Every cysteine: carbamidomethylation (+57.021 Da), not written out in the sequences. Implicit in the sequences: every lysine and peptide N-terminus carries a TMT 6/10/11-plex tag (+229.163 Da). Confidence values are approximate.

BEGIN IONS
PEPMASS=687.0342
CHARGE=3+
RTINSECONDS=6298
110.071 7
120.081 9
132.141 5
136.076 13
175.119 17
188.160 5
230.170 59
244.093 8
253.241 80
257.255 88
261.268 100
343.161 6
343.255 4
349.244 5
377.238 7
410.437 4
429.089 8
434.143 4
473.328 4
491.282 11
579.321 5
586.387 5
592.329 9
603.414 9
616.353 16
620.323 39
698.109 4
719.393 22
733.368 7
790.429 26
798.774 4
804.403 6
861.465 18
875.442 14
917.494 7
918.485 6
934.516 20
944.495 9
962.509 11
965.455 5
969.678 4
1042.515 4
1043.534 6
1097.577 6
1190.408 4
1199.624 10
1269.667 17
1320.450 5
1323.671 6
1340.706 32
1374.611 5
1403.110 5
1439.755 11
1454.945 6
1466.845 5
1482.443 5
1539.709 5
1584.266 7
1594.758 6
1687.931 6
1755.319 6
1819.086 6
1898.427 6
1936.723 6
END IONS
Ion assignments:
230.17,cleaved tag
620.32,b3
1340.71,y10
790.43,b5
719.39,b4
934.52,y6
861.47,b6
1269.67,y9
175.12,y1
136.08,Imm-Y
962.51,b7
491.28,b2
603.41,y3
592.33,a3
944.50,b7-18
120.08,Imm-F
917.49,y6-17
377.24,b1
343.16,internal NEV
1097.58,y7
1323.67,y10-17
586.39,y3-17
349.24,a1
Proposed sequence: FNEVAATYSEDKAR
Estimated confidence: 0.99
Not ruled out: none close
Chemical formula: C85[13C]8H145N21[15N]2O29
Error: +1.0 ppm
Bonds covered: 10 of 13
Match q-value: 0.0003
Source protein: Peptidyl-prolyl cis-trans isomerase (MGAL_10B030179, A0A8B6GFX5)
Protein positions: 62-75
Observed mass: 2058.081 Da

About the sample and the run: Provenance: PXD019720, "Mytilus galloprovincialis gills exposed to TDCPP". organism=Mytilus galloprovincialis. Gill proteins extracted in urea/thiourea/CHAPS, pooled (4 gills), acetone-precipitated, reduced, alkylated, trypsin-digested, TMT6plex-labelled, high-pH reversed-phase fractionated (8 fractions); nanoLC-MS/MS on an LTQ Orbitrap Elite. Sample conditions: run type: fraction series; material: gills; mixed conditions: control, solvent control (acetone) and TDCPP 10 µg/L at 7 and 28 days; extract: high pH reversed-phase peptide fraction; fraction: fraction 4. Cleaved with trypsin. The instrument was LTQ Orbitrap Elite.